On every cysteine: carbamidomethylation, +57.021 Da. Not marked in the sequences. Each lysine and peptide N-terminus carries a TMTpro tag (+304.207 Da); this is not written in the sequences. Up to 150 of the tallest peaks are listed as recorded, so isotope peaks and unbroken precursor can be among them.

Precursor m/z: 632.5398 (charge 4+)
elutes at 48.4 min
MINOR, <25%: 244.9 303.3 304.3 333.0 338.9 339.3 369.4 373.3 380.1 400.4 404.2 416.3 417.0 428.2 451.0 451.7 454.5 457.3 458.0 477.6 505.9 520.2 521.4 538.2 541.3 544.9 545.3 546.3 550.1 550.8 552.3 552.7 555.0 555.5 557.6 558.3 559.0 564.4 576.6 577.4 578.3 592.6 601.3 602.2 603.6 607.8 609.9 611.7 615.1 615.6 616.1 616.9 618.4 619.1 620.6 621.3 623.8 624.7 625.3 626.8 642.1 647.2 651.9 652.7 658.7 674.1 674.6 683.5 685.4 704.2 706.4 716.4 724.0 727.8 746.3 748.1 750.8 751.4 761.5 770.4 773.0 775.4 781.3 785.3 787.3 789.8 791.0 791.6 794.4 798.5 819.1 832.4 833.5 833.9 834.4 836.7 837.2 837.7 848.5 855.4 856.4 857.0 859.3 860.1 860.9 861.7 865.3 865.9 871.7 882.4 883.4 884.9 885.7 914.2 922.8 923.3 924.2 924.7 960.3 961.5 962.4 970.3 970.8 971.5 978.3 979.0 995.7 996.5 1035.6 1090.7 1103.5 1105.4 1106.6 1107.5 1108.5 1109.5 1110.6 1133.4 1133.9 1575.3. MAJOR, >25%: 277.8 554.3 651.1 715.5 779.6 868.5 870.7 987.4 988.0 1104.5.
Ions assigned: 457.3 (y4) | 554.3 (y5) | 277.8 (y5(2+)) | 798.5 (y7) | 855.4 (y8) | 970.3 (y9) | 550.1 (y10(2+)) | 601.3 (b7(2+)) | 651.1 (b8(2+)) | 715.5 (b9(2+)) | 779.6 (b10(2+)) | 836.7 (b11(2+)) | 923.3 (b13(2+)) | 987.4 (b14(2+)) | 564.4 (a2) | 856.4 (y8 isotope)
Likeliest peptide: MREDYDSVEQDGDEPGPQR (confidence 99%)
Modified residues: only the fixed ones
Theoretical neutral mass: 2526.1254 Da
Mass error: +1.9 ppm
Matched intensity: 29%
Organism: Mus musculus
Measured neutral mass: 2526.130 Da
Order not fixed by the main ion series: M1-S7, G16-R19

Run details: The sample was sourced from Mus musculus. Half retinas extracted in methanol:acetonitrile:water, protein pellets resolubilized, reduced, alkylated, trypsin digested, C18 cleaned, TMTpro 16-plex labelled with pooled carrier; nanoLC 180 min on Orbitrap Eclipse with FAIMS, SPS MS3 real-time search, positive mode. Experimental condition: material: retina; mixed conditions: nine mouse strains at 4, 12 and 18 months, both sexes, plus pooled carrier channel. The digest was prepared with trypsin. Mass spectrometer: Orbitrap Eclipse. Fragmentation method: CID. Fragment m/z values are accurate only to about 0.5.